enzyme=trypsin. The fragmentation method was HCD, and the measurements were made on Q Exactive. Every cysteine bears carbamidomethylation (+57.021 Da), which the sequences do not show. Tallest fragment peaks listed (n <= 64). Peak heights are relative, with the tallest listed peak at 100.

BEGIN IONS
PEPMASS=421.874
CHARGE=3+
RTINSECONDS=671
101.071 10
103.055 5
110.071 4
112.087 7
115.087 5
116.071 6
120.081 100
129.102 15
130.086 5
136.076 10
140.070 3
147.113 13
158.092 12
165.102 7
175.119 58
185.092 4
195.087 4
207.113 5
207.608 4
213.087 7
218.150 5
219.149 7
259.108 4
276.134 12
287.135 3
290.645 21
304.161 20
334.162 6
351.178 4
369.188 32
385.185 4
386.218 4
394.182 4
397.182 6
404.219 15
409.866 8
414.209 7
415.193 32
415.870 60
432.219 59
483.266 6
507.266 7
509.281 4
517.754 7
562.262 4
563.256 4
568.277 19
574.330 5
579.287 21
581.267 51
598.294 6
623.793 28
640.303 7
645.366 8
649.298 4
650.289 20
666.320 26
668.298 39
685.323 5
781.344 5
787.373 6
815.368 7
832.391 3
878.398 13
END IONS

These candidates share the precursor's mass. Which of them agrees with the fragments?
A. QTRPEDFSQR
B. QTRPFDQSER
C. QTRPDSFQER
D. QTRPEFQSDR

Candidate C. How many b and y ions does each candidate match? 7 for A, 8 for B, 14 for C and 7 for D.

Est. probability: 99%
Peak annotations: a1 at 101.071; Imm-R-NH3 at 112.087; Imm-F at 120.081; y1-NH3 at 158.092; y1 at 175.119; y3-H2O 2+ at 207.608; b2-NH3 at 213.087; internal FQ at 276.134; y2-NH3 at 287.135; b5-H2O 2+ at 290.645; y2 at 304.161; b6-H2O 2+ at 334.162; b3-NH3 at 369.188; b3 at 386.218; y3-H2O at 414.209; y3-NH3 at 415.193; parent-H2O 3+ at 415.870; y3 at 432.219; b4 at 483.266; y8 2+ at 517.754; y4-NH3 at 562.262; y9 2+ at 568.277; y4 at 579.287; b5-NH3 at 581.267; b5 at 598.294; y5-NH3 at 649.298; y5 at 666.320; b6-NH3 at 668.298; b6 at 685.323; y6 at 781.344; b7-NH3 at 815.368; b7 at 832.391; y7 at 878.398